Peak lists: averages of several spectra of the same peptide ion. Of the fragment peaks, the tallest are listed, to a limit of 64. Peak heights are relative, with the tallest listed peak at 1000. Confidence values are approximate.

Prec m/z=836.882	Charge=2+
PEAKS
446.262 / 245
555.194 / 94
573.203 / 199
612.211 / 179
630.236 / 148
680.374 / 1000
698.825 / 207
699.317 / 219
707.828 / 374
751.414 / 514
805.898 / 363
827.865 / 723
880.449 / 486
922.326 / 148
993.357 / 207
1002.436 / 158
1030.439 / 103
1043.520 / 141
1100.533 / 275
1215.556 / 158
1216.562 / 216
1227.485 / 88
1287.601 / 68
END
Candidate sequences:
#1 EEQADGYEAPHGLTR, high
Modified residues: none; Formula: C70H105N21O27; Calculated mass: 1671.7489 Da; Cleavages seen: 9 of 14; Order taken from the database: Q3-A4, P10-H11, G12-L13, T14-R15
Peak labels:
446.262  y4
680.374  y6
751.414  y7
880.449  y8
1043.520  y9
1100.533  y10
1215.556  y11
707.828  y13++
573.203  b5
630.236  b6
922.326  b8
993.357  b9
1227.485  b11
699.317  b13++
698.825  y13-H2O++
555.194  b5-H2O
612.211  b6-H2O
827.865  precursor-H2O++
1216.562  y11 isotope

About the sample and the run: Sampled organism(s): Zea mays. For these spectra the fragmentation method was CID.